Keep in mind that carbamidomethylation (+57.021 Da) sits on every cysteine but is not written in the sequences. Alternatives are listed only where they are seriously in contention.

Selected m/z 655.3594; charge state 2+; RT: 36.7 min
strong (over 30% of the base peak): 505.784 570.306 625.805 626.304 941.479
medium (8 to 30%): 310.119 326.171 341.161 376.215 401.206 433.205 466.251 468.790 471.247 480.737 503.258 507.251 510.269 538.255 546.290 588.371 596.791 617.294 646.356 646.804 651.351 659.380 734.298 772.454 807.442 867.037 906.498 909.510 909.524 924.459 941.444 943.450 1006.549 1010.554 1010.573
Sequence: GIETHLIIEER
Conf.: very strong
Modifications: none | Molecular formula: C57H96N16O19 | Theoretical neutral mass: 1308.7038 Da | Precursor error: +0.4 ppm | Intensity explained: 33% | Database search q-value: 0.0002 | Protein's organism: Candidatus Lokiarchaeum | Neutral mass: 1308.704 Da
Fragment assignments:
y3: 433.205
y4: 546.290
y5: 659.380
y6: 772.454
y7: 909.510
y8: 1010.554
y8²⁺: 505.784
y9²⁺: 570.306
b4: 401.206
b5: 538.255
b6: 651.351
b6²⁺: 326.171
b9: 1006.549
a5: 510.269
precursor-H2O²⁺: 646.356

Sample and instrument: The specimen is from Candidatus Lokiarchaeum ossiferum. Sample conditions: material: formaldehyde-crosslinked cell lysate; treatment: anti-Lokiactin antibody pull-down; extract: immunoprecipitation, on-bead digest. The digestion used trypsin. Instrument of acquisition: timsTOF HT.